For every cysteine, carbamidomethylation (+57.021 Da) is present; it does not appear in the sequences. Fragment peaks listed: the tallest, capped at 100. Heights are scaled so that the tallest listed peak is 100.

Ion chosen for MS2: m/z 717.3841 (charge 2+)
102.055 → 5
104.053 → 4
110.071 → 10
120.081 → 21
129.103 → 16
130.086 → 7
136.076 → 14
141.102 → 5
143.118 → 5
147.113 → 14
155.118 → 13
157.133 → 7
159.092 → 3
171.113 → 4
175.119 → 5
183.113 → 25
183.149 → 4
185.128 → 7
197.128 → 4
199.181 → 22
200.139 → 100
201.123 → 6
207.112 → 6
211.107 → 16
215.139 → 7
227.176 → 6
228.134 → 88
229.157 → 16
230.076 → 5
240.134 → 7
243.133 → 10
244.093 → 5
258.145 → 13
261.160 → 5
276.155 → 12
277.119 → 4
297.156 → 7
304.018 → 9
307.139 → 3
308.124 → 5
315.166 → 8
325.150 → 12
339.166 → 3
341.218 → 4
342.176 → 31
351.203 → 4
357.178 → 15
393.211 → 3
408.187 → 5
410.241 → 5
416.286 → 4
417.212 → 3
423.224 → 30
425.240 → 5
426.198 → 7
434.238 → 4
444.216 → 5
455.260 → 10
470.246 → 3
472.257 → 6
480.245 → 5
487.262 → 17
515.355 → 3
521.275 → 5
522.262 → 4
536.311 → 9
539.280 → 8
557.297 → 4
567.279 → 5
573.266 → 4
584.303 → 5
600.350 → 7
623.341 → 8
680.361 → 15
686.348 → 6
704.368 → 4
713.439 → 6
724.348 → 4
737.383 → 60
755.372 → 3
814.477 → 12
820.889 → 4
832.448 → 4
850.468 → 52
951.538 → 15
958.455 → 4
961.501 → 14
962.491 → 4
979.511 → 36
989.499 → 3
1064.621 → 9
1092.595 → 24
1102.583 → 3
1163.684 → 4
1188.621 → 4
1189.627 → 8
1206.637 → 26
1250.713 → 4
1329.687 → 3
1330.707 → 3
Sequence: NLNLELGGSLFEK, 0.99
Chemical formula: C64H104N16O21
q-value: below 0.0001
From protein: Flagellar hook protein (flgE, A0AAI8MPC9)
Location: 318-330
Protein's organism: Helicobacter cinaedi
Observed mass: 1432.754 Da
Residues the ladder does not order: N1-L2
Annotated peaks: 200.14: a(2), 228.13: b(2), 737.38: y(7), 850.47: y(8), 979.51: y(9), 342.18: b(3), 423.22: y(3), 1206.64: y(11), 183.11: int(SL-H2O), 1092.60: y(10), 120.08: immonium F, 129.10: y(1)-H2O, 211.11: b(2)-NH3, 680.36: y(6), 357.18: int(NLE), 961.50: y(9)-H2O, 147.11: y(1), 258.15: y(2)-H2O, 325.15: b(3)-NH3, 276.16: y(2), 455.26: b(4), 243.13: int(LE), 536.31: y(4), 623.34: y(5), 315.17: int(LGGS), 130.09: y(1)-NH3, 215.14: int(LE-CO), 201.12: int(SL), 584.30: b(5), 261.16: int(LF), 567.28: b(5)-NH3, 102.06: immonium E, 143.12: int(LG-CO), 1188.62: y(11)-H2O, 171.11: int(LG), 277.12: int(FE), 962.49: y(9)-NH3, 341.22: int(LNL), 339.17: int(NLE-H2O)
Looks chimeric with: LLDNEDAQSVIHTLLPQSR (3+, m/z 717.05): 175.12: y(1), 227.18: b(2), 487.26: y(4), 600.35: y(5), 814.48: y(7), 951.54: y(8), 1064.62: y(9), 1163.68: y(10), 1250.71: y(11)

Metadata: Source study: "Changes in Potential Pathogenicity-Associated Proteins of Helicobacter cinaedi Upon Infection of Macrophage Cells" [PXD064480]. Taxonomy: Helicobacter cinaedi CCUG 18818 = ATCC BAA-847. For digestion, trypsin was used. Spectra were acquired on Q Exactive HF.